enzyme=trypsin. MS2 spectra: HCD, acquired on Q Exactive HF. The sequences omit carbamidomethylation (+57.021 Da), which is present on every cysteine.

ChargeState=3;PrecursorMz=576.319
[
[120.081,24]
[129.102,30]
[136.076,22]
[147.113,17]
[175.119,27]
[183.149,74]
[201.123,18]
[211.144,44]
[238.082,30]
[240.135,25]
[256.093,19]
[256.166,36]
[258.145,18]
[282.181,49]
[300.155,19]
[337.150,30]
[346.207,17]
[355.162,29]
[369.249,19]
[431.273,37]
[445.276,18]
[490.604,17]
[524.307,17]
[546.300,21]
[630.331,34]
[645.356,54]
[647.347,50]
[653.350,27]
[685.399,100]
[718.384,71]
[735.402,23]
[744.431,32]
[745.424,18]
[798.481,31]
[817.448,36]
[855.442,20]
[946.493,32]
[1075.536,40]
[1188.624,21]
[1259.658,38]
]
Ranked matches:
#1 GSLPIALEEVATDGAKR | high, 99%
Mods: none | Formula: C74H127N21O26 | Matched intensity: 47% | Neutral mass: 1725.935 Da | Residues the ladder does not order: G1-L3, P4-I5, G14-K16
Fragment assignments:
[
[120.081,24] [n/a]
[129.102,30] [n/a]
[136.076,22] [n/a]
[147.113,17] [n/a]
[175.119,27] [y1]
[183.149,74] [n/a]
[201.123,18] [n/a]
[211.144,44] [n/a]
[238.082,30] [n/a]
[240.135,25] [b3-H2O]
[256.093,19] [n/a]
[256.166,36] [n/a]
[258.145,18] [b3]
[282.181,49] [int. PIA]
[300.155,19] [int. EVA]
[337.150,30] [n/a]
[346.207,17] [n/a]
[355.162,29] [n/a]
[369.249,19] [n/a]
[431.273,37] [y4]
[445.276,18] [n/a]
[490.604,17] [y14³⁺]
[524.307,17] [int. PIALE]
[546.300,21] [y5]
[630.331,34] [y12²⁺]
[645.356,54] [n/a]
[647.347,50] [y6]
[653.350,27] [int. PIALEE]
[685.399,100] [n/a]
[718.384,71] [y7]
[735.402,23] [y14²⁺]
[744.431,32] [n/a]
[745.424,18] [n/a]
[798.481,31] [n/a]
[817.448,36] [y8]
[855.442,20] [n/a]
[946.493,32] [y9]
[1075.536,40] [y10]
[1188.624,21] [y11]
[1259.658,38] [y12]
]